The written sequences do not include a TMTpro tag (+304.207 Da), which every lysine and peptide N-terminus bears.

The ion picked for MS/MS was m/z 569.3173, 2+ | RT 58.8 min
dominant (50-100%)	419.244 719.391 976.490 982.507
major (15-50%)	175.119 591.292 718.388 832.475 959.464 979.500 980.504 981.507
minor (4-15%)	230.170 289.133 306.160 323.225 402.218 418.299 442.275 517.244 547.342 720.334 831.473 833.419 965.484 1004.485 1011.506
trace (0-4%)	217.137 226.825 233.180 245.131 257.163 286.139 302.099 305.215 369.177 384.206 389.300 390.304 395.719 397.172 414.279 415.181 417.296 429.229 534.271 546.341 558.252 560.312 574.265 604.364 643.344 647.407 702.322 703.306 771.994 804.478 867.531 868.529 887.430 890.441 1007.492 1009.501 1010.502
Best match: LEGDLMR
How sure: almost certain, 99%
Modified residues: only the fixed ones
Mass error: +1.4 ppm
Cleavages seen: 6 of 6
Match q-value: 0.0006
Observed mass: 1136.620 Da
Residues the ladder does not order: none
Ion assignments: 175.119 -> y1; 306.160 -> y2; 419.244 -> y3; 534.271 -> y4; 591.292 -> y5; 720.334 -> y6; 418.299 -> b1; 547.342 -> b2; 604.364 -> b3; 719.391 -> b4; 832.475 -> b5; 289.133 -> y2-NH3; 402.218 -> y3-NH3; 517.244 -> y4-NH3; 574.265 -> y5-NH3; 702.322 -> y6-H2O; 703.306 -> y6-NH3; 390.304 -> a1; 804.478 -> a5; 560.312 -> precursor-H2O++; 286.139 -> int. GDL; 302.099 -> int. EGD; 415.181 -> int. EGDL; 305.215 -> cleaved tag

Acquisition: The protein sample was treated with trypsin for digestion. Acquisition instrument: Orbitrap Fusion Lumos.